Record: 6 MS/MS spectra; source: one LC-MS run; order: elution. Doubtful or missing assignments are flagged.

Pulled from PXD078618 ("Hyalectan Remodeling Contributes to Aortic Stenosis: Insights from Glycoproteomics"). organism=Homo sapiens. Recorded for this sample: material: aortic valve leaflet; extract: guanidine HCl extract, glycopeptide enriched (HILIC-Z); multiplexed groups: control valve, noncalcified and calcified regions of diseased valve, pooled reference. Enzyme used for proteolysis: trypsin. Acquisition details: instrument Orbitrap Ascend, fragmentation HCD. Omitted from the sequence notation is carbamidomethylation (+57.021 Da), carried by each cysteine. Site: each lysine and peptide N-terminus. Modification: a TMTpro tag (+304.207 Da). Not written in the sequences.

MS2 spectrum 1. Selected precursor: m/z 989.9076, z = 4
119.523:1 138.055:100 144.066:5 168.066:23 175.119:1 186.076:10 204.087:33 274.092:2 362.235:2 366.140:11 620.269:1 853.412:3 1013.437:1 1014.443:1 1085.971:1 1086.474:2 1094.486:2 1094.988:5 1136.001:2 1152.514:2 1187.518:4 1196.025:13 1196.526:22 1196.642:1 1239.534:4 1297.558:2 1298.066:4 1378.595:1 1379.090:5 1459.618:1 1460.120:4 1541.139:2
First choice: GPNCSEPECPGNCHLR plus an N-glycan near 1769 Da; its composition is open
Probability correct: 90%
Alternative assignments: none in contention
Fragment annotation: 175.12 -> y1 +R; 853.41 -> y7; 1013.44 -> y8 +C; 1239.53 -> y10 +PE; 620.27 -> y10^2+; 362.24 -> b1 +G; 138.06 -> ox HexNAc fragment; 144.07 -> ox HexNAc fragment; 168.07 -> ox HexNAc-2H2O; 186.08 -> ox HexNAc-H2O; 204.09 -> ox HexNAc; 366.14 -> ox HexHexNAc; 1094.49 -> Y0^2+; 1196.03 -> Y1^2+; 1297.56 -> Y2^2+; 1378.60 -> Y3^2+; 1459.62 -> Y4^2+; 1014.44 -> y8 iso1; 1094.99 -> Y0^2+ iso1; 1196.53 -> Y1^2+ iso1; 1298.07 -> Y2^2+ iso1; 1460.12 -> Y4^2+ iso1

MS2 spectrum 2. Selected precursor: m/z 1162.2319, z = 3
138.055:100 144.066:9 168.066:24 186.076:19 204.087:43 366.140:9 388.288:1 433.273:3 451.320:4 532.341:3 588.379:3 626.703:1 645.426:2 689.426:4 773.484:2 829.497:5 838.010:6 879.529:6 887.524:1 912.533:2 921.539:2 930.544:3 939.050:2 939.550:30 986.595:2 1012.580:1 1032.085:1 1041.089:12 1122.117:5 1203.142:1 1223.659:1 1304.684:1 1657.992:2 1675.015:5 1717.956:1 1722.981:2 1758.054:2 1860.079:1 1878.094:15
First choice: QVIQN[Glycan:HexNAc5Hex4Fuc1]VTHK
Probability correct: 90%
Alternative assignments: none in contention
Mass error: +0.1 ppm; Taxon: Homo sapiens
Fragment annotation: 451.32 -> y1 +K; 588.38 -> y2 +H; 689.43 -> y3 +T; 433.27 -> b1 +Q; 532.34 -> b2 +V; 645.43 -> b3 +I; 773.48 -> b4 +Q; 887.52 -> b5 +N; 986.60 -> b6 +V; 1012.58 -> y6-H2O; 138.06 -> ox HexNAc fragment; 144.07 -> ox HexNAc fragment; 168.07 -> ox HexNAc-2H2O; 186.08 -> ox HexNAc-H2O; 204.09 -> ox HexNAc; 366.14 -> ox HexHexNAc; 626.70 -> Y1^3+; 838.01 -> Y0^2+; 939.55 -> Y1^2+; 1041.09 -> Y2^2+; 1122.12 -> Y3^2+; 1203.14 -> Y4^2+; 1675.02 -> Y0; 1878.09 -> Y1

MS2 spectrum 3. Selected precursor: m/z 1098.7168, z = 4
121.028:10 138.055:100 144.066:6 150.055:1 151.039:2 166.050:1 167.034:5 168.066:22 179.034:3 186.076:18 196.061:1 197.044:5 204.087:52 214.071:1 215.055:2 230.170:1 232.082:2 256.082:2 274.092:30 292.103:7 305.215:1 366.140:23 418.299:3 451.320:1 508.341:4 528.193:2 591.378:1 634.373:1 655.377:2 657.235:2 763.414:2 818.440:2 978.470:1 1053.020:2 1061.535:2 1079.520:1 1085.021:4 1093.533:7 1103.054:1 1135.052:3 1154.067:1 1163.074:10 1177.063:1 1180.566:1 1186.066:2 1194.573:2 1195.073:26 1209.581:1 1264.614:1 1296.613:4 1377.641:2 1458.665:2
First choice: ISEEN[Glycan:HexNAc4Hex5NeuAc2]ETTCYM[Oxidation]GK selected as M+1
Probability correct: 90%
Alternative assignments: none in contention
Taxon: Homo sapiens
Fragment annotation: 451.32 -> y1 +K; 508.34 -> y2 +G; 655.38 -> y3 +M[Oxidation]; 818.44 -> y4 +Y; 978.47 -> y5 +C; 1079.52 -> y6 +T; 1180.57 -> y7 +T; 418.30 -> b1 +I; 634.37 -> b3 +SE; 763.41 -> b4 +E; 591.38 -> y3-CH4SO; 138.06 -> ox HexNAc fragment; 144.07 -> ox HexNAc fragment; 168.07 -> ox HexNAc-2H2O; 186.08 -> ox HexNAc-H2O; 204.09 -> ox HexNAc; 274.09 -> ox NeuAc-H2O; 292.10 -> ox NeuAc; 366.14 -> ox HexHexNAc; 528.19 -> ox Hex2HexNAc; 657.24 -> ox HexHexNAcNeuAc; 1093.53 -> Y0^2+; 1195.07 -> Y1^2+; 1296.61 -> Y2^2+; 1377.64 -> Y3^2+; 1458.67 -> Y4^2+; 305.22 -> tag ion

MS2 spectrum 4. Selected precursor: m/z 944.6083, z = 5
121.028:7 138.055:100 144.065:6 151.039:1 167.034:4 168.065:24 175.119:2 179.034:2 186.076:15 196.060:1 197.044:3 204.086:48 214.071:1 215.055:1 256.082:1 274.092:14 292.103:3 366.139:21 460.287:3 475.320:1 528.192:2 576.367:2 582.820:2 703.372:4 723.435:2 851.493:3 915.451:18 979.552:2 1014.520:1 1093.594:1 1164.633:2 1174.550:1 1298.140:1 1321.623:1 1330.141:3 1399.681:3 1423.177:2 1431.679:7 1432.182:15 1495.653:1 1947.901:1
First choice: GLTFQQNASSM[Oxidation]CVPDQDTAIR, glycosylated (about 2060 Da of glycan, composition uncertain)
Probability correct: 90%
Alternative assignments: none in contention
Fragment annotation: 175.12 -> y1 +R; 460.29 -> y4 +TAI; 703.37 -> y6 +QD; 915.45 -> y8 +PD; 1014.52 -> y9 +V; 1174.55 -> y10 +C; 1495.65 -> y13 +SSM[Oxidation]; 475.32 -> b2 +GL; 576.37 -> b3 +T; 723.44 -> b4 +F; 851.49 -> b5 +Q; 979.55 -> b6 +Q; 1093.59 -> b7 +N; 1164.63 -> b8 +A; 138.06 -> ox HexNAc fragment; 144.07 -> ox HexNAc fragment; 168.07 -> ox HexNAc-2H2O; 186.08 -> ox HexNAc-H2O; 204.09 -> ox HexNAc; 274.09 -> ox NeuAc-H2O; 292.10 -> ox NeuAc; 366.14 -> ox HexHexNAc; 528.19 -> ox Hex2HexNAc; 1330.14 -> Y0^2+; 1431.68 -> Y1^2+; 1432.18 -> Y1^2+ iso1

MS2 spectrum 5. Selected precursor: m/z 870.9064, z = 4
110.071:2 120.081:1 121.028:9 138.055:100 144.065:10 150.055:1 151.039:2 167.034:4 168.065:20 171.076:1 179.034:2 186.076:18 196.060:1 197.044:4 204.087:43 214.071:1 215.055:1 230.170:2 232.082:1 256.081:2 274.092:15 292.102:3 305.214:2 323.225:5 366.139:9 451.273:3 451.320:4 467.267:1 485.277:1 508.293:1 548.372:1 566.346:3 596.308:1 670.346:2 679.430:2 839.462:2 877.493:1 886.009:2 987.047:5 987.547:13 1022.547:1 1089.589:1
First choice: no peptide assigned

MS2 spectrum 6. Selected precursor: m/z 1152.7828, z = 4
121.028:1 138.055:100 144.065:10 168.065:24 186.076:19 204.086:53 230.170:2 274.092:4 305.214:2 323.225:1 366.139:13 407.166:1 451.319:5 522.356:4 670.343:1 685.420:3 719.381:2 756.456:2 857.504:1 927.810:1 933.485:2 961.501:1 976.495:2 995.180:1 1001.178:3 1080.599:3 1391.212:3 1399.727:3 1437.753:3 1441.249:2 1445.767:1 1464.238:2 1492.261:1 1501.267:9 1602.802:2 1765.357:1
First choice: YELRVDLEDFENNTAYAK carrying about 1810 Da of N-glycan of unsettled composition
Probability correct: 90%
Alternative assignments: none in contention
Fragment annotation: 451.32 -> y1 +K; 522.36 -> y2 +A; 685.42 -> y3 +Y; 756.46 -> y4 +A; 857.50 -> y5 +T; 1080.60 -> b6; 1437.75 -> b9 +LED; 719.38 -> b9^2+; 138.06 -> ox HexNAc fragment; 144.07 -> ox HexNAc fragment; 168.07 -> ox HexNAc-2H2O; 186.08 -> ox HexNAc-H2O; 204.09 -> ox HexNAc; 366.14 -> ox HexHexNAc; 933.49 -> Y0^3+; 1001.18 -> Y1^3+; 1399.73 -> Y0^2+; 1501.27 -> Y1^2+; 1602.80 -> Y2^2+; 305.21 -> tag ion